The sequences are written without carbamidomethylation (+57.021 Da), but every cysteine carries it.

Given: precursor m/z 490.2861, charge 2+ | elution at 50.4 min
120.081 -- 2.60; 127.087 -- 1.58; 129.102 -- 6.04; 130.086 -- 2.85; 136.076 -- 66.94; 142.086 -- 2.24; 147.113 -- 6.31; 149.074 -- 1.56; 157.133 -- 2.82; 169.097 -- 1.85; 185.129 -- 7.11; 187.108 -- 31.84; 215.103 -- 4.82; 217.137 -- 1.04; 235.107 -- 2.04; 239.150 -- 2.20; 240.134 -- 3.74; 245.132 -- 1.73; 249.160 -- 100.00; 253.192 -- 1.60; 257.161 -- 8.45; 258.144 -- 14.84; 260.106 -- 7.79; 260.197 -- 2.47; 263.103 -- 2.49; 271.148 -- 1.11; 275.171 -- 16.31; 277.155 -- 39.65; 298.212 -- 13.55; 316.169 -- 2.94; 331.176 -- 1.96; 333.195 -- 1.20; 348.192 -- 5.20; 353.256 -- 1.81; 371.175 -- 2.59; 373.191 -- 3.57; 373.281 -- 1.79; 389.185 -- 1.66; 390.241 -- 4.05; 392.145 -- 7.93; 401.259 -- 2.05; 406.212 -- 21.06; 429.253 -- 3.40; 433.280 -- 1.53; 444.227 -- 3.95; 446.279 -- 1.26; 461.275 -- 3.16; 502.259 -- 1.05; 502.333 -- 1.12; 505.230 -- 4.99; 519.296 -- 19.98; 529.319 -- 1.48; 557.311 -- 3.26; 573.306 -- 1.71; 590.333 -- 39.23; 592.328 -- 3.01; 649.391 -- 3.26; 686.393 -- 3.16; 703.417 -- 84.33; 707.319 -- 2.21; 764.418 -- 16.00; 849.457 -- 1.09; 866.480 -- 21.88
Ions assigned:
  147.113 y(1) +K
  275.171 y(2) +Q
  406.212 y(3) +M
  519.296 y(4) +L
  590.333 y(5) +A
  703.417 y(6) +L
  866.480 y(7) +Y
  277.155 b(2) +LY
  390.241 b(3) +L
  461.275 b(4) +A
  129.102 y(1)-H2O
  130.086 y(1)-NH3
  257.161 y(2)-H2O
  258.144 y(2)-NH3
  389.185 y(3)-NH3
  573.306 y(5)-NH3
  686.393 y(6)-NH3
  849.457 y(7)-NH3
  249.160 a(2)
  433.280 a(4)
  157.133 internal LA-CO
  185.129 internal LA
  217.137 internal LM-CO
  245.132 internal LM
  260.106 internal MQ
  298.212 internal LAL
  316.169 internal ALM
  348.192 internal YLA
  373.191 internal LMQ
  429.253 internal LALM
  444.227 internal ALMQ
  136.076 immonium Y
Best candidate: LYLALMQK
Chance of being right: 99%
Monoisotopic mass: 978.5572 Da; Bonds covered: 7 of 7

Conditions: In terms of species, the sample is from Homo sapiens. MS2 fragmentation method: HCD.